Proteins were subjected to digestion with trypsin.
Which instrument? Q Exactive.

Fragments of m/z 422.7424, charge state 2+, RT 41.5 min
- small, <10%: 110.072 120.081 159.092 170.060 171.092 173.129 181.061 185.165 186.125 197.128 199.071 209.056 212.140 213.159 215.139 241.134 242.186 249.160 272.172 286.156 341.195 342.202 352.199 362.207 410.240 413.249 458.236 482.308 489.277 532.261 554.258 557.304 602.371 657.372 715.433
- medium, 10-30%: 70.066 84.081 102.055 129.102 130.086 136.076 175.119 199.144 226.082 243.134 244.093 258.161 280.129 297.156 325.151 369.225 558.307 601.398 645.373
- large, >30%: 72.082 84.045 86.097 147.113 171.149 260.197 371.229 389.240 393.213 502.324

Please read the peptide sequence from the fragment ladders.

Precursor m/z 422.7424 at 2+ works out to 843.470 Da neutral mass.

Beginning at water plus a proton (19.018), read the y ions from the C-terminus:
y1 147.113: +128.095 = K
y2 260.197: +113.084 = L/I
y3 389.240: +129.043 = E
y4 502.324: +113.084 = L/I
y5 601.398: +99.074 = V
y6 715.433: +114.035 = N
Interval from the last y ion to the full peptide (MH+): 129.04 = E

The matched peptide reads ENVIEIK and has a calculated mass of 843.470 Da. Telling L from I takes more than these masses.

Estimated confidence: 0.99
Peak assignments:
* 72.082 = immonium V
* 84.045 = immonium E-H2O
* 84.081 = immonium K-NH3
* 86.097 = immonium L/I
* 102.055 = a1
* 129.102 = y1-H2O
* 130.086 = y1-NH3
* 147.113 = y1
* 185.165 = int VI-CO
* 213.159 = int VI
* 215.139 = int IE-CO
* 226.082 = b2-H2O
* 242.186 = y2-H2O
* 243.134 = int IE
* 244.093 = b2
* 260.197 = y2
* 325.151 = b3-H2O
* 342.202 = int VIE
* 371.229 = y3-H2O
* 389.240 = y3
* 502.324 = y4
* 601.398 = y5
* 715.433 = y6